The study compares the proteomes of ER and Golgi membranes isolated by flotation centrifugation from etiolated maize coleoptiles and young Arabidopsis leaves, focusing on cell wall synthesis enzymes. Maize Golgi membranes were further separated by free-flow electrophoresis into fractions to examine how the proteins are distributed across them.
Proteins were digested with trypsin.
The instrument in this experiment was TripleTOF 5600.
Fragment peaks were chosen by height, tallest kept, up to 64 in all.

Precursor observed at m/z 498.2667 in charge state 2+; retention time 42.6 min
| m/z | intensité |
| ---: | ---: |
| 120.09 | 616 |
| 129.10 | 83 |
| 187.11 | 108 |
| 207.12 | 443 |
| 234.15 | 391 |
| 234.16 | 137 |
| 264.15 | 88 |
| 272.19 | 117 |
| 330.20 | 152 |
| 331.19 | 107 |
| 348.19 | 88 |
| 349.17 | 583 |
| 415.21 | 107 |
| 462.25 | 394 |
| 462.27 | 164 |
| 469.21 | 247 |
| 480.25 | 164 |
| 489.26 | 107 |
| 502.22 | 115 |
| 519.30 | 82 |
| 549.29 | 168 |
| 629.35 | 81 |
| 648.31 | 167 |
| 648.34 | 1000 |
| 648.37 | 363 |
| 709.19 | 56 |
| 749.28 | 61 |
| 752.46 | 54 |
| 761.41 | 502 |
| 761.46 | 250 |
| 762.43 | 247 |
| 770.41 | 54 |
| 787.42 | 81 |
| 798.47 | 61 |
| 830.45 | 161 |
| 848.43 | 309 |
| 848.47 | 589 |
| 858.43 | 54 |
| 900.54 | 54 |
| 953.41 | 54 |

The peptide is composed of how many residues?
It has 8 residues.

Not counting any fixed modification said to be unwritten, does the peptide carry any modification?
Nope.

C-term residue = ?
Lysine, K.

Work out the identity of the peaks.
234.15: y2
349.17: y3
462.25: y4
648.34: y5
761.41: y6
848.43: y7
348.19: b3
129.10: y1-H2O
830.45: y7-H2O
629.35: b5-H2O
207.12: a2
489.26: parent-H2O^2

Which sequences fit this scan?
FSIWLDSK
Certainty: firm
Next best: none in contention

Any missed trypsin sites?
None were missed.